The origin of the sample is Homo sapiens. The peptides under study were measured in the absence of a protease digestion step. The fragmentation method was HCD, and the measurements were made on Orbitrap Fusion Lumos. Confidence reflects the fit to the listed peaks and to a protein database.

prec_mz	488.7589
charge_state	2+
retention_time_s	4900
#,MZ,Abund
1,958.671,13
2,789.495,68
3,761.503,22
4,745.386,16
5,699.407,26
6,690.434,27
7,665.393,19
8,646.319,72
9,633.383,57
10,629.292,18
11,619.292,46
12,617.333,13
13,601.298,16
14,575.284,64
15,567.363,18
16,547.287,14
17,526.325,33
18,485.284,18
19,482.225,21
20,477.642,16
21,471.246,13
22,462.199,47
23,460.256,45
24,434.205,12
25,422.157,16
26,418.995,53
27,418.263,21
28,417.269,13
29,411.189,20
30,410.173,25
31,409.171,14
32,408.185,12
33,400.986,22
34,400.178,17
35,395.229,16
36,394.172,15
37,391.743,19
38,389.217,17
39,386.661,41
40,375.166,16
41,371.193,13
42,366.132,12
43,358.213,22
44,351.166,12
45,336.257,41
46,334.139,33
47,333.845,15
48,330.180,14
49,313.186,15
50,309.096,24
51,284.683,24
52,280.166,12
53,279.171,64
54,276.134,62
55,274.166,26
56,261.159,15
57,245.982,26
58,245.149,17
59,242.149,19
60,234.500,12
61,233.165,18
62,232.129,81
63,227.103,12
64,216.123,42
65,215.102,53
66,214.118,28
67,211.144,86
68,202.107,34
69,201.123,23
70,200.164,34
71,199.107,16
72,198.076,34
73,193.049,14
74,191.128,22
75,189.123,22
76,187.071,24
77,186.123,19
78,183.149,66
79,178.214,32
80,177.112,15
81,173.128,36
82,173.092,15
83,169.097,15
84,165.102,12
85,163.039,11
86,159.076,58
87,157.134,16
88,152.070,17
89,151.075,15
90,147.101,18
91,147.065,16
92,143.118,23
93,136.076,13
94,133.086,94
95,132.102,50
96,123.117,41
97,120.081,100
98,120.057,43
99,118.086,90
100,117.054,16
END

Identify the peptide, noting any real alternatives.
DAFQLAVNV (0.99)

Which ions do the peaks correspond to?
120.081 = F immonium, 118.086 = y(1)+, 232.129 = y(2)+, 646.319 = b(6)+, 575.284 = b(5)+, 159.076 = a(2)+, 215.102 = y(2)-NH3+, 462.199 = b(4)+, 460.256 = int(AFQL), 334.139 = b(3)+, 214.118 = y(2)-H2O+, 187.071 = b(2)+, 629.292 = b(6)-NH3+, 389.217 = int(FQL), 745.386 = b(7)+, 313.186 = y(3)-H2O+, 547.287 = a(5)+, 434.205 = a(4)+

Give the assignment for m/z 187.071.
That peak, m/z 187.071, is b(2)+: the first 2 residues (DA), charge 1+.

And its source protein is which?
Ubiquitin carboxyl-terminal hydrolase 28 (USP28, Q96RU2), residues 269 to 277.

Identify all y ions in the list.
y1 and y2.

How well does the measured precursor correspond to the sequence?
Referenced to the computed m/z of 488.7585, the error is +0.7 ppm.